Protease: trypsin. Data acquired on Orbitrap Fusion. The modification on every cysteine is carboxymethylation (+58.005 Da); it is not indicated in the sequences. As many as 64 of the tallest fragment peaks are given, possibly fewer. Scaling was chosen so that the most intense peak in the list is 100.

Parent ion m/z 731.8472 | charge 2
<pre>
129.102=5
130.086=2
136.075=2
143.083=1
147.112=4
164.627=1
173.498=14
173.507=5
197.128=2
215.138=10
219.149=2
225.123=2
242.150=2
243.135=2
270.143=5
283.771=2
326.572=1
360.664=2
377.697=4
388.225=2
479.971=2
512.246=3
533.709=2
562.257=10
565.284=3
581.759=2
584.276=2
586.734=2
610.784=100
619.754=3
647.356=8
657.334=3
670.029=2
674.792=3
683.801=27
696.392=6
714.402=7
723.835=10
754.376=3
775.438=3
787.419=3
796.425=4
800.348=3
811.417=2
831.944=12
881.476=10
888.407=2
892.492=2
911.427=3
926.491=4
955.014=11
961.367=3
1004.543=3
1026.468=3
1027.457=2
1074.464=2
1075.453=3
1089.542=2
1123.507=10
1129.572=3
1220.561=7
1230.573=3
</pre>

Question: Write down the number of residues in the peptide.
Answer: Residue count: 12.

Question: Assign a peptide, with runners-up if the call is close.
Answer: ELPPDQAQYCIK (firm)

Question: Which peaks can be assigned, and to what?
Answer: 147.112 (y1 +K), 584.276 (y4 +YCI), 911.427 (y7 +QAQ), 1026.468 (y8 +D), 1123.507 (y9 +P), 562.257 (y9++), 1220.561 (y10 +P), 610.784 (y10++), 243.135 (b2 +EL), 129.102 (y1-H2O), 130.086 (y1-NH3), 225.123 (b2-H2O), 215.138 (a2), 136.075 (immonium Y)